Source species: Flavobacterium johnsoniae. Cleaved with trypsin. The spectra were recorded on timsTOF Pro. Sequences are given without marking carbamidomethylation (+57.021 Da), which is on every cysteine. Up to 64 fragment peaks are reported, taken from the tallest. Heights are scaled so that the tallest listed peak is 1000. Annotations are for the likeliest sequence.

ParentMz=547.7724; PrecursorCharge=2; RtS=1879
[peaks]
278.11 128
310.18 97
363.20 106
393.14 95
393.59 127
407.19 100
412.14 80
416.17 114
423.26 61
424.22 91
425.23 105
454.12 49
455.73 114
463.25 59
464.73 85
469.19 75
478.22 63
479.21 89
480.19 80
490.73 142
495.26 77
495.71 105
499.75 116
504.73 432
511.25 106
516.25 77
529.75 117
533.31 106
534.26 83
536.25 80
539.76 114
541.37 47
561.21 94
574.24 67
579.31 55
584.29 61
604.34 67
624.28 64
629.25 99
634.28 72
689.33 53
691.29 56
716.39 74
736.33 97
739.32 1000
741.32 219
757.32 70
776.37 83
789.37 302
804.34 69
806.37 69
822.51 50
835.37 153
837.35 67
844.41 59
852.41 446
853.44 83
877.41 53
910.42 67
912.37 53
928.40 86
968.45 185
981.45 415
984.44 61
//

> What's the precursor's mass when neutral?
A neutral mass of 1093.530 Da follows from (m/z − 1.00728) × 2.

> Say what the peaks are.
739.32	y6
852.41	y7
981.45	y8
835.37	y7-NH3
407.19	y3-NH3
310.18	y2
424.22	y3
495.26	y4

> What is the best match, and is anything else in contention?
IEIDEANYK
Est. probability: 99%

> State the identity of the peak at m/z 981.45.
You are looking at y8 at m/z 981.45, which corresponds to the last 8 residues (EIDEANYK), charge 1+.